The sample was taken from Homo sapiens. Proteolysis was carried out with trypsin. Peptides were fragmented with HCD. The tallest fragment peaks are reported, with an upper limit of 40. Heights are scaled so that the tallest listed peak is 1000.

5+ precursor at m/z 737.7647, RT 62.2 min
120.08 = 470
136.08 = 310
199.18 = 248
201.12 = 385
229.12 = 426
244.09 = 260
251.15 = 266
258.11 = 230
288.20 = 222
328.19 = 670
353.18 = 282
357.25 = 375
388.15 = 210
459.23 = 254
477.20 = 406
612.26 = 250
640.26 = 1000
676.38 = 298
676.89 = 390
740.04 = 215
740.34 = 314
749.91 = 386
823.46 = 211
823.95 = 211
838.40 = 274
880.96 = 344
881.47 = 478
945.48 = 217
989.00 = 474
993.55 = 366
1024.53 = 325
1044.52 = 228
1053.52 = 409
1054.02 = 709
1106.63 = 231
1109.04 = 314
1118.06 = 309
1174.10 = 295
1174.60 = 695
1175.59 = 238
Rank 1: PYTDYVVGSDQILQESEDFFTLIESHEGKPLK
Confidence: 0.90
Molecular formula: C167H250N38O56
Calculated mass: 3683.7883 Da
Bonds covered: 13 of 31
Precursor neutral mass: 3683.787 Da
Peaks accounted for:
m/z 120.08: imm F
m/z 136.08: imm Y
m/z 244.09: int(DQ)
m/z 258.11: int(QE)
m/z 357.25: y3
m/z 388.15: int(GSDQ)
m/z 477.20: b4
m/z 612.26: a5
m/z 640.26: b5
m/z 676.38: y12++
m/z 676.89: y12++ isotope
m/z 749.91: y13++
m/z 823.46: y14++
m/z 838.40: b7
m/z 880.96: y15++
m/z 881.47: y15++ isotope
m/z 945.48: y16++
m/z 989.00: y17++
m/z 1024.53: y9
m/z 1044.52: y18-H2O++
m/z 1053.52: y18++
m/z 1054.02: y18++ isotope
m/z 1109.04: y19-NH3++
m/z 1174.10: y20++
m/z 1174.60: y20++ isotope